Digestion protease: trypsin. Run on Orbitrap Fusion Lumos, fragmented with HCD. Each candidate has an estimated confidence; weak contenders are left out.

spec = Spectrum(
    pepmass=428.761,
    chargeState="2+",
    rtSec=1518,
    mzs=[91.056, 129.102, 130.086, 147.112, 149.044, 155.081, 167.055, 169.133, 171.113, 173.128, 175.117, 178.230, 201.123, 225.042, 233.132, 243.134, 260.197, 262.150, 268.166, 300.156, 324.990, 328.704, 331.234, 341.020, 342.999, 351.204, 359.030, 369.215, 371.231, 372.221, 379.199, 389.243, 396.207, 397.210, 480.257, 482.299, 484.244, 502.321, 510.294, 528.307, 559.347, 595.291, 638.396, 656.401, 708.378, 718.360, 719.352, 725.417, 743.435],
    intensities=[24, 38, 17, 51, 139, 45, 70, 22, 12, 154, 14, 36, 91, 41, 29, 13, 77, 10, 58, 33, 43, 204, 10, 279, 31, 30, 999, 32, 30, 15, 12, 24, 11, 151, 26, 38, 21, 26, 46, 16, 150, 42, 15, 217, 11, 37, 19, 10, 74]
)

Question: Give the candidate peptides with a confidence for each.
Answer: ISPGLELK (confidence 99%)

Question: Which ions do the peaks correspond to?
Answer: {"y1": 147.112, "y2": 260.197, "y3": 389.243, "y4": 502.321, "y5": 559.347, "y6": 656.401, "y6^2": 328.704, "y7": 743.435, "y7^2": 372.221, "b2": 201.123, "y1-18": 129.102, "y1-17": 130.086, "y3-18": 371.231, "y6-18": 638.396, "y7-18": 725.417, "a2": 173.128, "PGL internal": 268.166, "GLE internal": 300.156, "PGLE internal": 397.210, "PGLEL internal": 510.294}

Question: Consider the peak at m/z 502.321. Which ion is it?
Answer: The ion y4 gives the peak at m/z 502.321; it corresponds to the last 4 residues (LELK), charge 1+.

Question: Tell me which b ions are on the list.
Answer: b2.

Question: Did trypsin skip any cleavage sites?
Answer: It has none.

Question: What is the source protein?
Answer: Cytochrome f (petA, M9PQX6), residues 242 to 249.